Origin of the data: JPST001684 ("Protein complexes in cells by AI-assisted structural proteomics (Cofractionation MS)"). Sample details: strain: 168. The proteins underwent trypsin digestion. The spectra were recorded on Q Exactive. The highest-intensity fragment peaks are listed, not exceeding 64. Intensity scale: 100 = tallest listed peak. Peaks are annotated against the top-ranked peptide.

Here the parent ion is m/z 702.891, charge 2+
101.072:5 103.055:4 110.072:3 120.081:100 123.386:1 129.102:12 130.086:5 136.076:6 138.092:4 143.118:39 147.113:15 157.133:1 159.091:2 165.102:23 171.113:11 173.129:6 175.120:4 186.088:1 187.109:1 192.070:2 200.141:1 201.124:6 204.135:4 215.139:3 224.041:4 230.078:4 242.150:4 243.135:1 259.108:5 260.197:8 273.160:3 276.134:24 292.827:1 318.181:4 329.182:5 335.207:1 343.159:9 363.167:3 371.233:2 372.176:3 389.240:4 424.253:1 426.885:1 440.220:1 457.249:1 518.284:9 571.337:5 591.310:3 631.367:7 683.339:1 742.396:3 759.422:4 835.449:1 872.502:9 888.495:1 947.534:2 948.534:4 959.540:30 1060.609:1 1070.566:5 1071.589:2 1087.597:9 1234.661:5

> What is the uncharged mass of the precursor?
1403.767 Da, which is the difference m/z − 1.00728 multiplied by 2.

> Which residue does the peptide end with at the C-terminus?
Residue: lysine (K).

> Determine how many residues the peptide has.
The peptide has 12 residues.

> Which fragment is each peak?
y1+ 147.11, y2+ 260.20, y3+ 389.24, y4+ 518.28, y5+ 631.37, y6+ 759.42, y7+ 872.50, y8+ 959.54, y9+ 1087.60, y10+ 1234.66, b2+ 171.11, b3+ 318.18, y1-H2O+ 129.10, y1-NH3+ 130.09, y3-H2O+ 371.23, y6-NH3+ 742.40, y9-NH3+ 1070.57, a2+ 143.12, internal-SL-CO 173.13, internal-SL 201.12, internal-IE-CO 215.14, internal-LQ 242.15, internal-IE 243.14, internal-FQ 276.13, internal-QSL 329.18, internal-FQS 363.17, internal-IEE 372.18, immonium Q 101.07, immonium F 120.08

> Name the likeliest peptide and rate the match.
GIFQSLQIEELK [99%]

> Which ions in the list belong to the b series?
b2 and b3.

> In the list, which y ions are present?
y1, y2, y3, y4, y5, y6, y7, y8, y9 and y10.

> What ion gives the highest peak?
m/z 120.081 is assigned as immonium F, that is, the immonium ion of phenylalanine.

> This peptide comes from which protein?
Putative enoyl-CoA hydratase/isomerase YhaR (yhaR, O07533), residues 208 to 219.